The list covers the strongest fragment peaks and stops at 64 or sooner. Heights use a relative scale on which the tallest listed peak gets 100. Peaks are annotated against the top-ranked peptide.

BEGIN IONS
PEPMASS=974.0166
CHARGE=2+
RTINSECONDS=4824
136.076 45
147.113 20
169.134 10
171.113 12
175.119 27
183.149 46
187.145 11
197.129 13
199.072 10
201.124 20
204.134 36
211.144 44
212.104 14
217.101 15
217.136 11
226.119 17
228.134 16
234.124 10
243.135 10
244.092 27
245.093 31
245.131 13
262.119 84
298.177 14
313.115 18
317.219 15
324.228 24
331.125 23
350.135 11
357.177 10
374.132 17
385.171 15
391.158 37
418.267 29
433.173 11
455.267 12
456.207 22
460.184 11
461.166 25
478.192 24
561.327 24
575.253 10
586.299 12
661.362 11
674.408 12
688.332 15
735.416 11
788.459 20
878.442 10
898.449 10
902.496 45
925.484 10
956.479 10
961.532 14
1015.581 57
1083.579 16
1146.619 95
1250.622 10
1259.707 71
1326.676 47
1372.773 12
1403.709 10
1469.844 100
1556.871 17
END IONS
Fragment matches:
147.113	y1 +K
204.134	y2 +G
317.219	y3 +L
418.267	y4 +T
561.327	y5 +E(me)
674.408	y6 +L
788.459	y7 +N
902.496	y8 +N
1015.581	y9 +L
1146.619	y10 +M
1259.707	y11 +I
1372.773	y12 +I
1469.844	y13 +P
735.416	y13++
1556.871	y14 +S
262.119	b2 +FN
391.158	b3 +E
478.192	b4 +S
575.253	b5 +P
688.332	b6 +I
245.093	b2-NH3
374.132	b3-NH3
460.184	b4-H2O
461.166	b4-NH3
234.124	a2
171.113	LG internal
183.149	PI-CO internal
211.144	PI internal
217.136	IM-CO internal
228.134	LN internal
244.092	NE internal
245.131	IM internal
298.177	SPI internal
313.115	NES-H2O internal
324.228	PII internal
331.125	NES internal
455.267	PIIM internal
Possible peptides:
1. FNESPIIMLNNLE(me)TLGK | probable, 90%
Mods: methylation on E13 | Share of listed intensity explained: 72% | Bonds covered: 15 of 16 | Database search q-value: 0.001

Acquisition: The sample analysed here came from Maribacter sp. MAR_2009_72. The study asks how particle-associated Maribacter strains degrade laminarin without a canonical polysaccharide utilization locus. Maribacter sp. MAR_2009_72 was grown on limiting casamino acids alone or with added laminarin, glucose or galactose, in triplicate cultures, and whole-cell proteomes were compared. Sample details: strain: MAR_2009_72 (DSM 29384); material: cells; medium: HaHa_100V with 0.3 g/L casamino acids; treatment: galactose; dose: 2 g/L; time: harvest at OD600 0.25. For digestion, trypsin was used. MS/MS on Q Exactive HF, fragmentation by HCD.